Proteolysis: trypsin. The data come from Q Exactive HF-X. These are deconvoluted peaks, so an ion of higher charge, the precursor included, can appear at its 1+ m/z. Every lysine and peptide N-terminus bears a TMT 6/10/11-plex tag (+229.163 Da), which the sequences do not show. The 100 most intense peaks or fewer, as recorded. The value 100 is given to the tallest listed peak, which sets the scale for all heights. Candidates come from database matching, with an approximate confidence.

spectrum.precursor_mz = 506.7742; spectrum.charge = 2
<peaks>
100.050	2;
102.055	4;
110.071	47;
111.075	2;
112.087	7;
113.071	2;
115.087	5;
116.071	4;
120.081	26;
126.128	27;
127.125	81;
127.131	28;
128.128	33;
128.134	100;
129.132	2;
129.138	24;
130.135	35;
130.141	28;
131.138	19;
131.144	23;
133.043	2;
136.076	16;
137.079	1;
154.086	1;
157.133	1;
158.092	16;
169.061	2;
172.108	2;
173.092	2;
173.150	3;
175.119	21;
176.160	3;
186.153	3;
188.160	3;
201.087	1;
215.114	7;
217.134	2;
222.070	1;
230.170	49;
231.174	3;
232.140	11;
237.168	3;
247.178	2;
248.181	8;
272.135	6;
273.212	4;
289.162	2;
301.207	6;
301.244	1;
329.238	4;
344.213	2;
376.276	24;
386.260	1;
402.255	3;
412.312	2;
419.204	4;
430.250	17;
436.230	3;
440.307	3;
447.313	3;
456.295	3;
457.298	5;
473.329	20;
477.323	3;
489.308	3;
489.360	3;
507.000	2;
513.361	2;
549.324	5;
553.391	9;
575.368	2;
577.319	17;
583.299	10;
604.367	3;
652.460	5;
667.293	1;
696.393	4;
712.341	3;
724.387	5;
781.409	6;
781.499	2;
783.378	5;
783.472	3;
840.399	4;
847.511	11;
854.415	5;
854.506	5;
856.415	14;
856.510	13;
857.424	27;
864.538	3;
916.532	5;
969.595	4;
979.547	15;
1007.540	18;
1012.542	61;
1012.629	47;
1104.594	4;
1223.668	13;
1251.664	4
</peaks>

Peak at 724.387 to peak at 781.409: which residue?
Between the peaks lies a gap of 57.022, matching glycine (G), for which the residue mass is 57.021.

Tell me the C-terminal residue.
It is arginine (R).

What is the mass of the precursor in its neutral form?
It is 1011.534 Da, since (m/z − 1.00728) × 2 gives that value.

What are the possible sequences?
AEFFGGR
Assignment confidence: high, 99%

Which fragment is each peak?
immonium E 102.055, immonium R-NH3 112.087, immonium F 120.081, reporter 126.128, reporter 127.125, reporter 127.131, reporter 128.128, reporter 128.134, reporter 129.132, reporter 129.138, reporter 130.135, reporter 130.141, reporter 131.138, reporter 131.144, y1-NH3 158.092, y1 175.119, y2-NH3 215.114, cleaved tag 230.170, cleaved tag isotope 231.174, y2 232.140, y3-NH3 272.135, a1 273.212, y3 289.162, b1 301.207, a2 402.255, y4-NH3 419.204, b2 430.250, y4 436.230, a3 549.324, b3 577.319, y5 583.299, a4 696.393, y6 712.341, b4 724.387, b5 781.409, p 1012.542